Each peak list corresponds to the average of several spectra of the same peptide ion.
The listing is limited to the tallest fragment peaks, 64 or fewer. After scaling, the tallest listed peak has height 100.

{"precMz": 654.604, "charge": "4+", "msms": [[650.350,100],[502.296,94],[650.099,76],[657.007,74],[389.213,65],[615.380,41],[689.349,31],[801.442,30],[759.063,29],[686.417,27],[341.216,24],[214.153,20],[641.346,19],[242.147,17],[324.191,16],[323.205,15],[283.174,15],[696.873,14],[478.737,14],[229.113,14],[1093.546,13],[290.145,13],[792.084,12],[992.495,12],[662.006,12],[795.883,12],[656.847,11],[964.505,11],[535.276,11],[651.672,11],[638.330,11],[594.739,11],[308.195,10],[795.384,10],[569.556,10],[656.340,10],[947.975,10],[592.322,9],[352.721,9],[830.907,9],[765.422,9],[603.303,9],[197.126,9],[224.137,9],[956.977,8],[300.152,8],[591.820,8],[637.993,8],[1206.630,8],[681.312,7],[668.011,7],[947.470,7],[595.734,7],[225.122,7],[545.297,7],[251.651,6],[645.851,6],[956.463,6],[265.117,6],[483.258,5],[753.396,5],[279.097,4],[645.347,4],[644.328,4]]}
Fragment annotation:
mz,ion
290.145,y2
389.213,y3
502.296,y4
251.651,y4++
615.380,y5
308.195,y5++
686.417,y6
801.442,y7
964.505,y8
1093.546,y9
1206.630,y10
947.470,y16++
759.063,y20+++
569.556,y20++++
792.084,y21+++
242.147,b2
341.216,b3
224.137,b2-H2O
225.122,b2-NH3
323.205,b3-H2O
324.191,b3-NH3
352.721,b7-H2O++
696.873,b13-NH3++
956.977,b17-NH3++
992.495,b18-NH3++
214.153,a2
650.099,p-H2O++++
197.126,internal-VP
279.097,internal-YD
283.174,internal-PGK
300.152,internal-DAL
650.350,p-H2O++++ M+1
947.975,y16++ M+1
Best hit: QLVPGKVSEDDKLIEYDALLVDR
Certainty: firm
Mods: none
Calculated mass: 2614.3854 Da
Explained intensity: 67%
Cleavages seen: 12 of 22
Source protein: Phosphoenolpyruvate carboxylase 1 (PEP1, P04711)
Protein positions: 22-44
Protein's organism: Zea mays
Residues the ladder does not order: Q1-L2, P4-V7, S8-L13, D22-R23

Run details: Sample: Zea mays. Fragment ions were generated by CID.